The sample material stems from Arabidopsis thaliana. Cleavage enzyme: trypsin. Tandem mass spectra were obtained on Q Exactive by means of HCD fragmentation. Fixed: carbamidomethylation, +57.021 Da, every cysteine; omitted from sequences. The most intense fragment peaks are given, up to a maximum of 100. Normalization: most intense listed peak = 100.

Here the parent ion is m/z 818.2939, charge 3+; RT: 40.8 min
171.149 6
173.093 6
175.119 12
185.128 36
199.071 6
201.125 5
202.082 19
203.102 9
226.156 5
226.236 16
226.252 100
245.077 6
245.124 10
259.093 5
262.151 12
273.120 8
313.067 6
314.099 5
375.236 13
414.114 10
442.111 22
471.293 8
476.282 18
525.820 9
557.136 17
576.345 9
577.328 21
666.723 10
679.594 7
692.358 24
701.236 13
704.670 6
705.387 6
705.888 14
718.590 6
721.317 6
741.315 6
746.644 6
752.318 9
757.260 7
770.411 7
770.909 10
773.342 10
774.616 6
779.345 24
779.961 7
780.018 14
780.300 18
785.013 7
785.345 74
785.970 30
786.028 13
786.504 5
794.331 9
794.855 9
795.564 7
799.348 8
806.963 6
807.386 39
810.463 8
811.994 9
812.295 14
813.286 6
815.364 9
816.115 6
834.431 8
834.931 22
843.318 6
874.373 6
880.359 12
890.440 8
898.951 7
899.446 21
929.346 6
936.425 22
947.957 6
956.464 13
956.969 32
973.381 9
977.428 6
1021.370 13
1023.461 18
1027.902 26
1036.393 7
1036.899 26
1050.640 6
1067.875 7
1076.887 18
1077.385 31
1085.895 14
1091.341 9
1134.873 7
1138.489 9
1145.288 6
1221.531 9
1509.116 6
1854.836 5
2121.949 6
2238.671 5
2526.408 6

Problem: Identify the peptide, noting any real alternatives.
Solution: ALES(ph)DGDHNDT(ph)DSEDDTTLSR (0.99)

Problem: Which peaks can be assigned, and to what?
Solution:
- 175.119: y1+
- 262.151: y2+
- 375.236: y3+
- 476.282: y4+
- 577.328: y5+
- 692.358: y6+
- 807.386: y7+
- 936.425: y8+
- 1023.461: y9+
- 1138.489: y10+
- 843.318: y14++
- 929.346: y16++
- 1134.873: y19++
- 185.128: b2+
- 245.124: y2-NH3+
- 1221.531: y11-H3PO4+
- 794.331: y14-H3PO4++
- 880.359: y16-H3PO4++
- 1021.370: y18-H3PO4++
- 1085.895: y19-H3PO4++
- 1036.393: b10-H3PO4+
- 666.723: b12-H3PO4++
- 812.295: precursor-H2O+++